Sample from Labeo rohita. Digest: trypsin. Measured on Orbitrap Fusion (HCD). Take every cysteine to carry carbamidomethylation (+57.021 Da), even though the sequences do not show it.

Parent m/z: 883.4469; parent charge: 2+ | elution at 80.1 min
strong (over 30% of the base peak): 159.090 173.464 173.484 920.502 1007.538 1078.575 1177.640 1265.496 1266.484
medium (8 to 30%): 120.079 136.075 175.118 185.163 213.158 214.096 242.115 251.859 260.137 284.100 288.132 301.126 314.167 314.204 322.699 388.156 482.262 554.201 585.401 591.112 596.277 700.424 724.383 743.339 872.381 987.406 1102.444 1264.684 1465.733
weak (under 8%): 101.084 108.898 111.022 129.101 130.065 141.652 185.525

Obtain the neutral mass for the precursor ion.
Using (m/z − 1.00728) × 2, the mass is 1764.879 Da.

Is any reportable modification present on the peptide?
No modifications to list.

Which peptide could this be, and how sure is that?
WNSNSVASGYDIALLR
Reliability: 99%

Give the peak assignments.
136.075 [Y immonium] | 159.090 [W immonium] | 175.118 [y1] | 284.100 [b2-NH3] | 301.126 [b2] | 388.156 [b3] | 585.401 [y5] | 700.424 [y6] | 920.502 [y8] | 1007.538 [y9] | 1078.575 [y10] | 1177.640 [y11] | 1264.684 [y12] | 1465.733 [y14]

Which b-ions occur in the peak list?
b2 and b3.

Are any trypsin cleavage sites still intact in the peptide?
Missed cleavages: none.

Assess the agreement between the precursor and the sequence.
A theoretical m/z of 883.4470 puts the error at -0.1 ppm.